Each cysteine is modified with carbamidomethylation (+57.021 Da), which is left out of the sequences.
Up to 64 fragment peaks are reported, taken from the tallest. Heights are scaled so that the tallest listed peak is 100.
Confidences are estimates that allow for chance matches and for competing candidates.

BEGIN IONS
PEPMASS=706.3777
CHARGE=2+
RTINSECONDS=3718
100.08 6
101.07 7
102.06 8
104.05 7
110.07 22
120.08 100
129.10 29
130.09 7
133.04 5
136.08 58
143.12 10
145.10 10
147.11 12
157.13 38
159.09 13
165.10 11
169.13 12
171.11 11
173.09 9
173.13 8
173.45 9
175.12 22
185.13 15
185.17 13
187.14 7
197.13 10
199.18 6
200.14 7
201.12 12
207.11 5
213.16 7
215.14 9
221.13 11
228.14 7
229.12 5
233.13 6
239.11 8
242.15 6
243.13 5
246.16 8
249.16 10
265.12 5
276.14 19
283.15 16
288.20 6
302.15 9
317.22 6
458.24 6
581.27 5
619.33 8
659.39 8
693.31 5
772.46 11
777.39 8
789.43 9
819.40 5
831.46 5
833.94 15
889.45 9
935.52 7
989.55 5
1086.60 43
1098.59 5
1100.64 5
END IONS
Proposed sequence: AIEYYENVLGLK
How sure: secure, 99%
Next best: none close
Elemental formula: C66H102N14O20
Theoretical neutral mass: 1410.7395 Da
Error: +1.0 ppm
Bonds covered: 6 of 11
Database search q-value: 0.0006
Assignments: 102.06 imm(E); 129.10 y1-H2O; 130.09 y1-NH3; 136.08 imm(Y); 147.11 y1; 157.13 a2; 185.13 b2; 317.22 y3; 772.46 y7; 935.52 y8; 1098.59 y9

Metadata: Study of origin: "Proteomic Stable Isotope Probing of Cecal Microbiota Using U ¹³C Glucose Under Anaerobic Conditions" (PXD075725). Experimental condition: organism: mouse cecal microbiota; treatment: 100% U-13C glucose labelling; medium: deoxygenated M9 medium with 0.3 g/L sodium thioglycolate; setting: anaerobic incubation. Protease: trypsin. Spectra from Orbitrap Fusion Lumos, fragmentation method HCD.